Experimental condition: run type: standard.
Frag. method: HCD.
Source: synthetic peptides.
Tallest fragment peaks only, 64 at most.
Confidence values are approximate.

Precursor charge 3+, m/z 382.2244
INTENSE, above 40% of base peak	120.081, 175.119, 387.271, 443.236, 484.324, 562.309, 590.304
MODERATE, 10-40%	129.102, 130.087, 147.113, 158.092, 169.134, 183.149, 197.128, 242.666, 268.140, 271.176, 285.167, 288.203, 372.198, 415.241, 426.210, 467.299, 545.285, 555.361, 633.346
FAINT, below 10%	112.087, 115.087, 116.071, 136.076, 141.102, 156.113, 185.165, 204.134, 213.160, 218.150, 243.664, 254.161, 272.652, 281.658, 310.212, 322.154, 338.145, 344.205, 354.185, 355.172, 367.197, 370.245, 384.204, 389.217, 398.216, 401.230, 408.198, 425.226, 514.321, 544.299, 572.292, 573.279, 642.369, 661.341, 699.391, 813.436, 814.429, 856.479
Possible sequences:
* QRSAFAPVLR - 0.99
Mods: none | Precursor error: +0.1 ppm | Bond coverage: 8 of 9 | Residues the ladder does not order: Q1-R2
Fragment annotation:
484.324: y4
120.081: F immonium
562.309: a5
443.236: b4
175.119: y1
387.271: y3
590.304: b5
288.203: y2
169.134: internal PV-CO
415.241: a4
633.346: a6
242.666: y4++
197.128: internal PV
271.176: y2-NH3
372.198: b3
268.140: b2-NH3
555.361: y5
467.299: y4-NH3
426.210: b4-NH3
285.167: b2
158.092: y1-NH3
355.172: b3-NH3
661.341: b6
185.165: internal VL-CO
425.226: b4-H2O
573.279: b5-NH3
310.212: internal PVL
213.160: internal VL
344.205: a3
370.245: y3-NH3
112.087: R-NH3 immonium
354.185: b3-H2O
572.292: b5-H2O